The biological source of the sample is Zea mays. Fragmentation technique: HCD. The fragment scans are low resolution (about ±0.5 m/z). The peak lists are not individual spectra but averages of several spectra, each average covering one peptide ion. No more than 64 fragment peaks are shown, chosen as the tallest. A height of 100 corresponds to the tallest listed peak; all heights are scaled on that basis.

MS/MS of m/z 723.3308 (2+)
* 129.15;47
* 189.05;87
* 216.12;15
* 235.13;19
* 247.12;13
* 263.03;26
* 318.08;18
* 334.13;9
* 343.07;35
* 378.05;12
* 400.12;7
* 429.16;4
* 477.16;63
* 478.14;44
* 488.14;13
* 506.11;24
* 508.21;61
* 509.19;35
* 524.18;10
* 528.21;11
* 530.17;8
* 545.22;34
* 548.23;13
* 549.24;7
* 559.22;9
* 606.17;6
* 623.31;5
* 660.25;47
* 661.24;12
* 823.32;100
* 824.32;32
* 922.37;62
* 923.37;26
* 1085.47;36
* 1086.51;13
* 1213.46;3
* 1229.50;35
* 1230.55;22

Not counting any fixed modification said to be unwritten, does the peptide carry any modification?
The answer is no.

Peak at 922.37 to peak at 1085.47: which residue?
With a residue mass of 163.06, tyrosine (Y) matches the gap of 163.10.

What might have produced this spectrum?
SEGSYVYDINGNK, confident, 99%

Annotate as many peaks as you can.
318.08 [y3+], 545.22 [y5+], 660.25 [y6+], 823.32 [y7+], 922.37 [y8+], 1085.47 [y9+], 1229.50 [y11+], 524.18 [b5+], 623.31 [b6+], 528.21 [y5-NH3+], 343.07 [b4-H2O+], 506.11 [b5-H2O+], 189.05 [a2+], 661.24 [y6+ iso1], 824.32 [y7+ iso1], 923.37 [y8+ iso1], 1086.51 [y9+ iso1], 1230.55 [y11+ iso1]

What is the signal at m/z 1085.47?
m/z 1085.47: y9+, the last 9 residues (YVYDINGNK), charge 1+.

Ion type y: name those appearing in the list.
y3, y5, y6, y7, y8, y9 and y11.